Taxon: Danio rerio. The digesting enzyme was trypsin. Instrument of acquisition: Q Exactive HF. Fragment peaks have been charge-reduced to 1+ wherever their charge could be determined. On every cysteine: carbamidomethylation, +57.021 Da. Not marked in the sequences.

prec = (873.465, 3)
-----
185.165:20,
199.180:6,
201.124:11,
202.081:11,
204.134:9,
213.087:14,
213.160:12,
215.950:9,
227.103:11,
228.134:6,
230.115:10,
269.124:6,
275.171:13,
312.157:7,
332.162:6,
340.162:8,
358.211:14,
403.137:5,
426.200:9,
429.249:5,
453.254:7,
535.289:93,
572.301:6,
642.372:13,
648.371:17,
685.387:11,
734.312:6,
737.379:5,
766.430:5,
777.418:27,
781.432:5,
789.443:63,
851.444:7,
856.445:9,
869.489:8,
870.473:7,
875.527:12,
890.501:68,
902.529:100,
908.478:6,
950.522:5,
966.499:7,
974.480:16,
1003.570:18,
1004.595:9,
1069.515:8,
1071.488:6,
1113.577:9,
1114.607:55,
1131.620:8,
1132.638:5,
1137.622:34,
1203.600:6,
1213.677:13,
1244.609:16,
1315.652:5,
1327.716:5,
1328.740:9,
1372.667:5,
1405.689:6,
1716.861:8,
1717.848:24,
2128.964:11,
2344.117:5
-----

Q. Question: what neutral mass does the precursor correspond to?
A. Subtract 1.00728 from the m/z and multiply the result by 3: 2617.373 Da.

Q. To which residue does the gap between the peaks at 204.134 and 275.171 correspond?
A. For a gap of 71.037, the match is alanine (A), with residue mass 71.037.

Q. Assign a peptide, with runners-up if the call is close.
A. {"GRFPLAFIPDVNCQILELPYAGK": "high"}

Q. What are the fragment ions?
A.
mz,ion
204.134,y2+
213.087,internal PD
275.171,y3+
312.157,internal PDV
332.162,internal PYA
358.211,internal FPL
403.137,internal NCQ
426.200,internal PDVN
429.249,internal FPLA
535.289,y5+
642.372,b6+
648.371,y6+
777.418,y7+
789.443,b7+
856.445,b15-NH3++
890.501,y8+
902.529,b8+
1003.570,y9+
1114.607,b10+
1213.677,b11+
1327.716,b12+
1716.861,y15+

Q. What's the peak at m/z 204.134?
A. You are looking at y2+ at m/z 204.134, which corresponds to the last 2 residues (GK), charge 1+.